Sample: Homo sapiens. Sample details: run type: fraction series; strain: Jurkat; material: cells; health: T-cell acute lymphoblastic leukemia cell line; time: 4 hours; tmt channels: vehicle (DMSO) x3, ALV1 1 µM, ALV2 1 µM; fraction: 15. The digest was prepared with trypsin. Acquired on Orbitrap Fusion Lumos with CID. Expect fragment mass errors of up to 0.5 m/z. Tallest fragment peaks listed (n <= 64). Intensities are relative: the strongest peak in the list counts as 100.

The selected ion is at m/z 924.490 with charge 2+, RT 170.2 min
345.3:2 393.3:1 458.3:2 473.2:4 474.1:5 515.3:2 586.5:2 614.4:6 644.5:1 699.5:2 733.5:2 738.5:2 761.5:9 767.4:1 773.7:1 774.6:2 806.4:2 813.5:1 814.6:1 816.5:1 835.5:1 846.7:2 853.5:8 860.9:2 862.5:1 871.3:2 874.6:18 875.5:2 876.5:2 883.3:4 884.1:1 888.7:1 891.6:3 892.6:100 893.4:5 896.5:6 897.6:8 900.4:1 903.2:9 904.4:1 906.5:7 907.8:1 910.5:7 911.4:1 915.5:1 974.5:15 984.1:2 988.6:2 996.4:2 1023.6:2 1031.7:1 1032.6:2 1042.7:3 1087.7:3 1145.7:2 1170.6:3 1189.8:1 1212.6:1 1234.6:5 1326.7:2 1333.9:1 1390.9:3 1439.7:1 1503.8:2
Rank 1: [TMT6plex]-DLGVFIPAPM[Oxidation]AQGMR
How sure: probable, 90%
Alternatives: [TMT6plex]-DLGVFIPAPMAQGM[Oxidation]R (unlikely, 10%)
The peaks do not settle the modification site.
Elemental formula: C79[13C]4H135N20[15N]O22S2
Share of listed intensity explained: 22%
Source protein: Eukaryotic translation initiation factor 4 gamma 2 (EIF4G2, P78344)
Residues: 333-347
Taxon: Homo sapiens
Precursor neutral mass: 1846.965 Da
Peak identities for the first candidate: 874.6 -> b6; 974.5 -> y9; 761.5 -> b5; 614.4 -> b4; 1234.6 -> y11; 1087.7 -> y10; 1390.9 -> y13; 1042.7 -> b8; 875.5 -> b6 13C; 345.3 -> b1